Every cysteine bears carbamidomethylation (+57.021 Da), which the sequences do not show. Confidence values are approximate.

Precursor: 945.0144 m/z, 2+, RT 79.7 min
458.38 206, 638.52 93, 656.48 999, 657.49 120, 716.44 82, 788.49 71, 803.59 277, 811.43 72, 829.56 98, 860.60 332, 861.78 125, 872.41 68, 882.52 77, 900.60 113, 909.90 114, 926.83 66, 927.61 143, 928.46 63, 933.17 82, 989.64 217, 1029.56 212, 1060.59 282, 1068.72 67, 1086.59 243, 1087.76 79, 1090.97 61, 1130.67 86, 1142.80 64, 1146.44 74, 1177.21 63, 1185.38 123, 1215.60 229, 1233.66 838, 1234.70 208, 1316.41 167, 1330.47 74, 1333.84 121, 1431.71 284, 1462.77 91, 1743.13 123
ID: SLILECIAEGFPTPTIK
Estimated confidence: 99%
PTMs: only the fixed ones | Mass error: +6.7 ppm | Matched intensity: 82% | Bonds covered: 11 of 16 | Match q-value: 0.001 | Stretches of unproven order: S1-I3, P12-T13, P14-I16
Fragment assignments:
458.38  y4
638.52  y6-H2O
656.48  y6
657.49  y6+i
716.44  b6
788.49  y14²⁺
803.59  y7
811.43  b7-H2O
829.56  b7
860.60  y8
861.78  y8+i
882.52  b8-H2O
900.60  b8
989.64  y9
1029.56  b9
1060.59  y10
1068.72  b10-H2O
1086.59  b10
1087.76  b10+i
1215.60  b11-H2O
1233.66  b11
1234.70  b11+i
1333.84  y12
1431.71  b13
1462.77  y13
1743.13  b16

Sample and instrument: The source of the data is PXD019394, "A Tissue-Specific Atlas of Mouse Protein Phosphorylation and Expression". Species of origin: Mus musculus. Sample details: run type: fraction series; material: brain; extract: whole proteome, in-gel tryptic digest; fraction: 4. Protease: trypsin. How were the spectra acquired? On LTQ Orbitrap, using CID. Fragment tolerance: 0.5 m/z.